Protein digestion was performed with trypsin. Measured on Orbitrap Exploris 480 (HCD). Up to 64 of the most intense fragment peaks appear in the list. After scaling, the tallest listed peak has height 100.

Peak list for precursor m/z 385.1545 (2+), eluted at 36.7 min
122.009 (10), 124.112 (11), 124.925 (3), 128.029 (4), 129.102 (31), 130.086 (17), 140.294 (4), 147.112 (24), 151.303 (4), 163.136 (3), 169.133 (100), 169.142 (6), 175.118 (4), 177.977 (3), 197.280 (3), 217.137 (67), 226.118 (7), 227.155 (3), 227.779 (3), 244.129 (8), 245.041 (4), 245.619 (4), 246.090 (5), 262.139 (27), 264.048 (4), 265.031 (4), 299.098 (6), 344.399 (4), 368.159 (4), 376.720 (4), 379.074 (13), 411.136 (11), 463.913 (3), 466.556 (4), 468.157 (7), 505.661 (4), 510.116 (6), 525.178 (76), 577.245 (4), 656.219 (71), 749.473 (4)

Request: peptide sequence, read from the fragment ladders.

Since the precursor at m/z 385.1545 has charge 2+, its neutral mass is 768.294 Da.

y-ion series, C-terminus onward, starting at 19.018 (water plus a proton):
y1 147.112: +128.094 = K
y2 262.139: +115.027 = D
y3 411.136: +148.997 = C(+45.99)
y4 468.157: +57.021 = G
y5 525.178: +57.021 = G
y6 656.219: +131.041 = M
Last y ion to whole peptide (MH+): 113.08 = L/I

The matching peptide is IMGGC(+45.99)DK; 768.297 Da is its calculated mass. The masses do not tell L from I, so that choice is not read from the ladders.

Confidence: confident, 99%
Matched peaks: y1 147.11; y2 262.14; y3 411.14; y4 468.16; y5 525.18; y6 656.22; y1-H2O 129.10; y1-NH3 130.09; y2-H2O 244.13; a2 217.14; int(MGG) 246.09; int(GGC(+45.99)) 264.05; int(C(+45.99)D) 265.03; int(GGC(+45.99)D) 379.07